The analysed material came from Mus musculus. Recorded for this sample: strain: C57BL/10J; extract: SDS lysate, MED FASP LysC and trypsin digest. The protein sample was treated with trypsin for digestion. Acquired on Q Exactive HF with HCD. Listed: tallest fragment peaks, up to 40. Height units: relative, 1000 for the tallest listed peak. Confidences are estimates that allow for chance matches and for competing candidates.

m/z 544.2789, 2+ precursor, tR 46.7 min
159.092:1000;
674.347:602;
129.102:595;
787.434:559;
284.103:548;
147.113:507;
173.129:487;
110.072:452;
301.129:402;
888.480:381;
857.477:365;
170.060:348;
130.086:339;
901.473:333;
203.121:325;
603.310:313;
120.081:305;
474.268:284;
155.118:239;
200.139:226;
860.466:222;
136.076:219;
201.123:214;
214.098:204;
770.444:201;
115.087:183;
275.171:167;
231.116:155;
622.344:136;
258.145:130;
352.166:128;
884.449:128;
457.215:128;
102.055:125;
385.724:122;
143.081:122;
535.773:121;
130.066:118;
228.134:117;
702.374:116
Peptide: WNLAEAQQK
Reliability: secure
Modifications: none
Theoretical neutral mass: 1086.5458 Da
Precursor mass error: -2.4 ppm
Share of listed intensity explained: 56%
Backbone bonds with an ion: 7 of 8
Neutral mass: 1086.543 Da
Residues whose order the peaks leave open: A6-Q7
Assigned peaks: 159.092: Imm-W | 674.347: y6 | 129.102: y1-H2O | 787.434: y7 | 284.103: b2-NH3 | 147.113: y1 | 301.129: b2 | 130.086: y1-NH3 | 901.473: y8 | 603.310: y5 | 474.268: y4 | 200.139: NL-CO internal | 275.171: y2 | 258.145: y2-NH3 | 884.449: y8-NH3 | 102.055: Imm-E | 535.773: parent-NH3^2+ | 228.134: NL internal